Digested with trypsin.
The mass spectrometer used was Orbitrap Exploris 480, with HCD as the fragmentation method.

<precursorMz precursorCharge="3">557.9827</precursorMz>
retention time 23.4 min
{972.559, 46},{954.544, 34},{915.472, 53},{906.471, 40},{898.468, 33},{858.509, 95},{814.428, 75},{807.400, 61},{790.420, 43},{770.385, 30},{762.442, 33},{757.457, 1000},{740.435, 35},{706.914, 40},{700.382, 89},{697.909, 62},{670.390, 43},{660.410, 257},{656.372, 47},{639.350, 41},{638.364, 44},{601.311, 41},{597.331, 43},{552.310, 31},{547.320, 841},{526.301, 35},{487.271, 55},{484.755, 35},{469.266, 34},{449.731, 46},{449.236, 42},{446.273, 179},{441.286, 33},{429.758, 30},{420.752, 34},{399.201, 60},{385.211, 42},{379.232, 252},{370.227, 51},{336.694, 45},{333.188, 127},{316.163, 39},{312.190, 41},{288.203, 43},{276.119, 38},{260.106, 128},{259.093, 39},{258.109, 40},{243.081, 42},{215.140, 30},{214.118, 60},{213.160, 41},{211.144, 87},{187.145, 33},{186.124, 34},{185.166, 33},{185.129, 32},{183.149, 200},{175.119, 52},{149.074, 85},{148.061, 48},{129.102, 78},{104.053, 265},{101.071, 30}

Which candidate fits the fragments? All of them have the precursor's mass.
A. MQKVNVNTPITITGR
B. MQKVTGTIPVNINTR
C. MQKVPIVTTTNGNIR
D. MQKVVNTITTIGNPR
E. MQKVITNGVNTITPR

A; MQKVNVNTPITITGR. Matches (b and y ions) = 17 for A, 4 for B, 5 for C, 6 for D and 4 for E.

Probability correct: 0.99
Matched peaks:
101.07 Q immonium
104.05 M immonium
175.12 y1
183.15 internal PI-CO
186.12 internal VN-CO
187.15 internal IT-CO
211.14 internal PI
214.12 internal VN
215.14 internal IT
243.08 b2-NH3
260.11 b2
312.19 internal TPI
316.16 y3-NH3
333.19 y3
370.23 y7-H2O(2+)
379.23 y7(2+)
399.20 b7-NH3(2+)
420.75 y8-H2O(2+)
429.76 y8(2+)
441.29 internal KVNV
446.27 y4
449.24 b8-H2O(2+)
449.73 b8-NH3(2+)
469.27 b4-H2O
487.27 b4
547.32 y5
552.31 precursor-NH3(3+)
601.31 b5
660.41 y6
697.91 y13-H2O(2+)
700.38 b6
706.91 y13(2+)
740.44 y7-NH3
757.46 y7
814.43 b7
858.51 y8
915.47 b8
954.54 y9-H2O
972.56 y9